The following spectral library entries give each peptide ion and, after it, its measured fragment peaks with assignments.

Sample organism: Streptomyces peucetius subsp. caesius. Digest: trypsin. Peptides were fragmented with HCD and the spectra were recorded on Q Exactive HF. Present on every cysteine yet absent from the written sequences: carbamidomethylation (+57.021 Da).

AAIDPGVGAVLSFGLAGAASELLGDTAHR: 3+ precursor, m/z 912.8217
197.128 96
200.103 68 internal AGA
201.124 57 internal LS
207.113 49
211.145 104
212.103 61
213.087 91 internal DP
226.119 92
226.155 176
228.134 125 internal VGA
229.118 315 internal ID
254.150 228 internal PGV
256.166 191 b3
268.166 47
270.108 236 internal DPG
292.130 70 internal SFG
297.155 50
299.170 47 internal GLAG
300.156 161 internal AID
301.486 54
301.522 110
311.173 145 internal PGVG
325.187 126
341.181 80
341.221 55 internal GAVL
354.215 101
369.181 94
371.194 271 b4
382.210 227 internal PGVGA
385.201 60 y7++
396.225 85
405.215 72 internal LSFG
441.742 83 y8++
453.282 104
458.242 53
476.251 81
481.276 319 internal PGVGAV
484.264 556 y4
497.236 82
511.248 121
515.268 53
525.271 74 b6
535.308 77
557.306 56
563.818 52
566.363 59
582.276 53
586.303 70
594.360 222
596.301 104
598.304 60
599.300 163 y5
599.833 52
600.311 54
610.325 53
621.324 63
624.336 257 b7
625.330 70
628.341 71
647.361 52
656.311 999 y6
658.334 65
681.380 85
683.377 46
697.371 53
709.387 116
752.400 91 b9
769.394 482 y7
816.473 48
835.474 55
843.423 91 y17++
851.469 92 b10
882.481 340 y8
885.482 68
886.949 55 y18++
887.469 76
943.492 109 y19++
993.516 58 y9-H2O
998.561 102
1011.521 198 y9
1057.043 133 y22++
1098.555 505 y10
1126.629 72
1169.593 494 y11
1183.635 309 y25++
1197.646 64
1198.677 59
1240.630 139 y12
1255.666 87 b14
1256.648 68
1297.647 713 y13
1299.626 85
1368.695 525 y14
1481.765 122 y15
1484.754 66
1538.794 363 y16
1540.810 81
1685.835 179 y17
1772.910 265 y18
1885.962 142 y19
Assignment confidence: confident

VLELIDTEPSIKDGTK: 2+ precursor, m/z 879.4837
129.102 999 y1-H2O
130.087 241 y1-NH3
136.076 244
141.103 198
143.118 237
147.113 255 y1
155.082 208
167.093 298
169.097 311
169.134 382
171.113 422
175.120 627
185.093 157
185.165 761 a2
186.124 148
197.129 182
201.122 377
212.102 126
213.160 991 b2
215.139 133
219.149 139
221.129 175
225.161 180
229.117 130
240.135 182
242.185 138
243.135 298
246.156 672
254.150 137
255.145 145
258.144 141
272.124 336
272.172 159
283.142 147
283.176 133
286.140 198
301.500 207
305.184 182 y3
311.171 128
342.203 898 b3
343.161 173
354.216 372
356.218 227 internal LEL
357.217 186
359.202 164
382.209 256
385.209 163
406.229 142
420.212 204 y4
427.291 140 a4
453.282 129
455.287 326 b4
541.299 129 internal PSIKD
548.302 216 y5
555.317 123
596.303 172
624.299 131
648.367 118
664.832 179
665.335 191
699.355 130
720.362 124
737.381 156
835.424 133
845.473 830 y8
849.447 158
851.508 287
870.440 122
876.479 216
891.456 178
906.454 176
916.471 181
926.970 122
958.507 144
974.512 132 y9
975.536 168
994.017 145
1008.022 142
1019.505 138
1021.494 428
1027.520 803
1029.559 118
1075.560 195 y10
1077.045 539
1077.563 402
1089.032 120
1104.587 347
1133.613 136
1134.590 444
1163.605 200
1175.604 297
1177.609 232
1190.592 647 y11
1193.058 127
1200.618 139
1203.654 336
1303.657 394 y12
1328.648 210
1343.688 351
1401.776 120
Assignment confidence: confident

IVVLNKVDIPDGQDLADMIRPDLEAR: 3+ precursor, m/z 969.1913
209.092 48
211.143 53 internal IP
213.160 999 b2
215.138 50
217.118 66
226.119 186
228.134 105 internal LN
243.146 206 internal NK
246.129 45
246.156 757 y2
267.207 103
301.503 105
312.228 758 b3
326.245 57
327.204 135 internal VLN
339.204 115
342.213 64 internal NKV
356.230 95 internal LNK
381.250 40
397.317 51 a4
425.312 88 b4
438.272 83
440.284 46
455.296 136 internal VLNK
456.288 56
457.239 43 internal NKVD
488.284 627 y4
494.334 69
513.195 87 internal PDGQD
522.325 42 b5-NH3
537.339 54 b10-H2O++
539.358 94 b5
550.799 257 y9++
554.367 78
570.324 184
608.311 38 y10++
650.420 45 b6-NH3
667.450 84 b6
669.392 52
683.405 120
700.369 569 y6
748.512 71 b7-H2O
749.491 98 b7-NH3
766.519 211 b7
782.479 52
789.741 52
812.341 111
839.441 67 y7-NH3
841.407 38
850.427 707 y15++
864.526 40 b8-NH3
865.448 41 y23+++
881.554 160 b8
898.473 49 y24+++
899.123 48
907.932 52 y16++
912.459 58
925.451 69
926.461 80
947.957 79 y17-NH3++
956.466 984 y17++
963.507 153 prec-NH3+++
994.633 147 b9
1004.998 43
1013.008 628 y18++
1062.523 77
1070.520 560 y19++
1082.519 42
1083.558 48 y9-NH3
1100.596 163 y9
1101.583 95
1111.558 40
1120.059 552 y20++
1125.560 38
1166.650 51
1167.636 42
1175.091 40 y21-H2O++
1184.097 122 y21++
1188.644 71
1212.566 60
1232.604 63 y22-NH3++
1241.130 173 y22++
1289.169 47
1297.650 70
1347.202 41 y24++
1347.681 74
1399.714 68
1424.661 73
1425.647 40
1492.613 41
1537.731 47
1652.770 42
1666.758 53
1667.751 64
1751.839 58
1779.842 38
1894.869 62
1895.899 43
1993.933 41
2789.436 39
Assignment confidence: confident

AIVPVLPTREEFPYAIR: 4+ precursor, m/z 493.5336
136.076 522 Y immonium
143.117 66
145.097 63
147.114 91
153.102 227
157.134 563 a2
158.092 124 y1-NH3
158.135 52
169.134 519
173.092 60
175.119 647 y1
185.129 482 b2
185.165 202
197.129 707
201.106 293
213.160 98
215.140 560
215.163 91
224.102 267
225.125 76
229.100 262
230.113 57
243.134 251
245.128 77
247.110 49
260.196 56
261.092 81
272.135 109
279.170 144
280.173 289
286.139 58
288.203 62 y2
289.162 194
301.504 153
310.179 79 y5++
310.216 76
322.177 117
341.127 60
358.142 647
359.239 203 y3
381.247 66 b4
392.196 57
402.246 818
423.656 51
461.747 71
469.174 61
487.193 51
513.280 238
514.270 79
521.204 140
522.214 68
522.305 178 y4
523.301 67
531.289 999
545.334 85
582.258 105
592.239 144
613.305 84
619.352 158 y5
644.375 547
681.344 61 y11-NH3++
689.862 377 y11++
715.410 214
746.405 297 y12++
746.896 225
760.372 79
795.929 167 y13++
807.390 109
844.965 69
878.463 78
923.480 61
1007.509 160
1138.538 89
1139.589 59
1226.391 71
1939.593 100
Assignment confidence: confident

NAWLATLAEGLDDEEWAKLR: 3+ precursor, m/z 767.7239
158.093 267 a2
159.078 41
159.092 999 W immonium
169.097 37
169.133 56
170.060 36
171.113 53 internal GL
173.092 86 internal AT
175.119 148 y1
183.149 30
185.129 89 internal LA
185.165 31
186.088 151 b2
187.088 49
187.145 189 internal TL-CO
188.071 32
197.129 70 internal TL-H2O
199.181 30
200.141 32 y3-NH3++
201.088 91 internal AE
201.124 40
211.145 36
213.159 43
215.139 128 internal TL
217.082 30
225.099 78
226.082 33
226.121 31
242.151 33
243.110 31
254.151 37
255.149 81
258.109 69 internal AEG
260.197 46
268.166 249 internal LAT-H2O
272.177 144 internal WL-CO
283.143 33
286.176 181 internal LAT
288.205 111 y2
299.172 31
300.172 126 internal WL
301.517 65
310.211 34
313.131 67
327.148 54
339.204 34
343.198 43
353.256 40
355.142 75 b3-NH3
357.215 90 internal ATLA
371.208 62 internal AWL
372.167 574 b3
372.219 30
398.177 31
416.299 109 y3
454.241 30
455.239 32
460.288 35
468.242 37
476.273 67
485.251 62 b4
487.336 145 y4
511.270 33
523.768 31 y8++
531.326 86
545.310 51
556.288 36 b5
567.324 34
581.286 34 y9++
589.359 30
637.815 30 y10++
638.341 43
644.407 45
666.336 65 y11++
666.833 86 y11++ isotope
673.419 156 y5
674.413 50
721.852 44 y12-H2O++
730.854 85 y12++
802.458 91 y6
822.913 55 y14++
848.381 41
873.444 52 y15++
900.482 31
908.951 68 y16++
931.499 151 y7
965.495 30 y17++
965.998 45 y17++ isotope
1046.533 157 y8
1123.598 42
1126.469 66
1127.455 32
1161.558 279 y9
1274.630 96 y10
1331.662 385 y11
1442.695 55 y12-H2O
1443.673 62 y12-NH3
1460.706 201 y12
1461.687 132
1531.748 215 y13
Assignment confidence: confident

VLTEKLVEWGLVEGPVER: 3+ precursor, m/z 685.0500
141.066 72
143.118 95
155.081 107
157.097 313
157.133 208
159.077 210
159.092 441 W immonium
169.098 70
169.133 108
171.113 114
173.128 95
175.119 524 y1
183.149 130
185.093 66
185.129 292
185.165 379 a2
187.071 176
187.144 72
197.128 102
199.180 76
201.123 165
205.100 235
207.114 87
213.161 183 b2
215.139 68
227.102 68
229.118 165
231.097 91
233.096 111
240.135 64
244.108 67
254.150 289 internal GPV
258.109 120
272.158 78
276.135 67
284.123 104 internal EGP
298.212 172
301.505 148
304.162 92 y2
315.203 437
326.173 96 internal PVE
337.186 117
355.070 83
355.197 66
359.028 114
377.215 140
403.233 71 y3
487.300 88
489.279 75
500.280 212 y4
506.261 179
520.292 75
522.283 67
541.296 312 b9-NH3++
557.305 999 y5
571.341 109 b5
618.320 115
627.353 240
634.319 189
635.306 63
643.388 128
652.322 88
668.334 112 y6-H2O
670.331 124
706.361 65
707.355 90
709.348 81
731.407 83
757.437 304
758.425 121
769.406 121
781.386 228
785.415 483 y7
818.430 110
840.450 199
856.497 170
868.417 432
898.493 112 y8
916.484 70
917.498 239
919.498 278
920.484 81
930.396 78
939.453 282
940.472 126
943.490 65
955.519 179 y9
957.546 323
1004.491 106
1010.499 150
1034.529 65
1070.626 176
1079.529 71
1097.518 290
1101.549 115
1133.559 64
1135.567 165
1137.617 102 b10-H2O
1141.593 65 y10
1155.634 180 b10
Assignment confidence: confident